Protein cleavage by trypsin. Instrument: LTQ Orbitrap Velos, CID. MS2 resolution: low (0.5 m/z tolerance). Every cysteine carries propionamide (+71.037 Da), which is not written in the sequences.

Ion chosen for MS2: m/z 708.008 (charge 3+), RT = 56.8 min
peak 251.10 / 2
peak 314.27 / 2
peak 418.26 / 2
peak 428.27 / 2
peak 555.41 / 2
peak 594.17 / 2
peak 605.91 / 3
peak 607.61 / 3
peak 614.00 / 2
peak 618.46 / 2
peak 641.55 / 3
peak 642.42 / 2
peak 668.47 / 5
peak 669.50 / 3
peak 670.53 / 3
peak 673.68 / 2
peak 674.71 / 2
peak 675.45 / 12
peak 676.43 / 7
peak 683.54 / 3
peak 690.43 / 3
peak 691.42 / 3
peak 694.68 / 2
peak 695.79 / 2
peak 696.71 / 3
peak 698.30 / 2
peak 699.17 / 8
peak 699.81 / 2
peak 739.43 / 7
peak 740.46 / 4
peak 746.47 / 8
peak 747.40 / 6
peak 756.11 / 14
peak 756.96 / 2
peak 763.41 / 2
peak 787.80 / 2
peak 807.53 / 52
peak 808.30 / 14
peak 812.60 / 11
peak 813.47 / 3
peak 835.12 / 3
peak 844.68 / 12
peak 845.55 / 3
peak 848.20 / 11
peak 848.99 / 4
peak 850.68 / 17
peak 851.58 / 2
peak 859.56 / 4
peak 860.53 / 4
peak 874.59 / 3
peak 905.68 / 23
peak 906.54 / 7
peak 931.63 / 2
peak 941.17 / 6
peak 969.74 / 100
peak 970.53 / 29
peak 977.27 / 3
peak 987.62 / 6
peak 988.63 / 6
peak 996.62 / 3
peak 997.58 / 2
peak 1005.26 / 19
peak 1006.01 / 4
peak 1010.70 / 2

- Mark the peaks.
  m/z 699.17: y11++
m/z 756.11: y12++ +I
m/z 812.60: y13++ +L
m/z 848.20: y14++ +A
m/z 905.68: y15++ +D
m/z 969.74: y17++ +GA
m/z 1005.26: y18++ +A
m/z 428.27: b5

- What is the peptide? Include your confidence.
  LAGADALIDMNFQEDKENK
Confidence: high, 99%

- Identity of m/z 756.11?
  The peak at m/z 756.11 comes from y12++, that is, the last 12 residues (IDMNFQEDKENK), charge 2+.

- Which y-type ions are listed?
  y11, y12, y13, y14, y15, y17 and y18.